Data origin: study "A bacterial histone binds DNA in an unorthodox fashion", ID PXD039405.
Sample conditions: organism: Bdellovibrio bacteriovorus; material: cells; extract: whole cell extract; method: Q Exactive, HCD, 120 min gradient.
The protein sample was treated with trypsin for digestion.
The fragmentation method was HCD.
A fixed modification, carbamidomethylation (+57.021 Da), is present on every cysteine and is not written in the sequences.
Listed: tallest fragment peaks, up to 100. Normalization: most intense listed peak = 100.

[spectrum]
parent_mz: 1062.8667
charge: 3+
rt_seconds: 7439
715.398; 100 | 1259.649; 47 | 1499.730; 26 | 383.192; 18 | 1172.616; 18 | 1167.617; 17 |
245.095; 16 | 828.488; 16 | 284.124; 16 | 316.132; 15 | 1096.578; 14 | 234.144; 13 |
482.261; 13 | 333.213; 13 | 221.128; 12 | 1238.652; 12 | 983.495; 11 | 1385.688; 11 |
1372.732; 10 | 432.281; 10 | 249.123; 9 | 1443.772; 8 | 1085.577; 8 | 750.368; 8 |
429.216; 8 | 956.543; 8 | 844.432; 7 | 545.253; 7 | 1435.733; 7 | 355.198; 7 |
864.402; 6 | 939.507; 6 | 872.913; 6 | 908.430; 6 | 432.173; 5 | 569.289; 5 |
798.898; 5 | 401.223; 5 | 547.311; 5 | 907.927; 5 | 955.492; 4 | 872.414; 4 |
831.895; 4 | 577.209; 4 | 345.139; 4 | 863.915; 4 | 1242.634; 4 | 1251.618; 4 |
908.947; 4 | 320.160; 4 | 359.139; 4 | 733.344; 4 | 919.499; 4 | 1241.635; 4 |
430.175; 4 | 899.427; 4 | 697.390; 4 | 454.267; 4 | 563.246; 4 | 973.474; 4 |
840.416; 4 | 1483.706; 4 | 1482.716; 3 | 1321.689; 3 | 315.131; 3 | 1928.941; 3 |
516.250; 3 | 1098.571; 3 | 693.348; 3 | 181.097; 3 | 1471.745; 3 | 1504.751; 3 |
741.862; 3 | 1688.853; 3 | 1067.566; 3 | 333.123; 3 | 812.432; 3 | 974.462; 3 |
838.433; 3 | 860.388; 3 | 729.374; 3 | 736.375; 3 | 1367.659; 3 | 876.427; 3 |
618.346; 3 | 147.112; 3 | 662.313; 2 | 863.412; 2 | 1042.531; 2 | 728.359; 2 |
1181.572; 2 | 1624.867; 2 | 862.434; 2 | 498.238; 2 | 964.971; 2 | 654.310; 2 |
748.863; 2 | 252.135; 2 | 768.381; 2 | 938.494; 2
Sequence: TFAQDVALHIAAM(+15.99)NPM(+15.99)AISSEQIPADVVSK
Probability: 99%
PTMs: oxidation on M13 and oxidation on M16
Elemental formula: C138H224N36O46S2
Mass error: +1.4 ppm
Bonds covered: 26 of 29
From protein: Elongation factor Ts (tsf, P61331)
Position in protein: 183-212
Organism: Bdellovibrio bacteriovorus
Order not shown by the fragments: T1-F2, Q4-D5, L8-H9
Peak annotations:
147.112 → y1
234.144 → y2
333.213 → y3
432.281 → y4
547.311 → y5
618.346 → y6
715.398 → y7
828.488 → y8
956.543 → y9
1085.577 → y10
1172.616 → y11
1259.649 → y12
1372.732 → y13
1443.772 → y14
844.432 → y16²⁺
249.123 → b2
320.160 → b3
563.246 → b5
662.313 → b6
733.344 → b7
983.495 → b9
1096.578 → b10
1167.617 → b11
1238.652 → b12
1385.688 → b13
693.348 → b13²⁺
1499.730 → b14
750.368 → b14²⁺
798.898 → b15²⁺
872.414 → b16²⁺
907.927 → b17²⁺
697.390 → y7-H2O
939.507 → y9-NH3
1067.566 → y10-H2O
1241.635 → y12-H2O
812.432 → y16-CH4SO²⁺
1321.689 → b13-CH4SO
1435.733 → b14-CH4SO
1482.716 → b14-NH3
741.862 → b14-NH3²⁺
863.412 → b16-H2O²⁺
899.427 → b17-NH3²⁺
221.128 → a2
1471.745 → a14
245.095 → int PM(+15.99)
284.124 → int PAD
315.131 → int AQD
316.132 → int PM(+15.99)A
333.123 → int AM(+15.99)N
345.139 → int SEQ
359.139 → int M(+15.99)NP
383.192 → int PADV
429.216 → int PM(+15.99)AI
430.175 → int AM(+15.99)NP
432.173 → int SSEQ
482.261 → int PADVV
516.250 → int PM(+15.99)AIS
569.289 → int PADVVS
863.915 → b16-H2O²⁺ 13C
872.913 → b16²⁺ 13C
908.430 → b17²⁺ 13C
1242.634 → y12-H2O 13C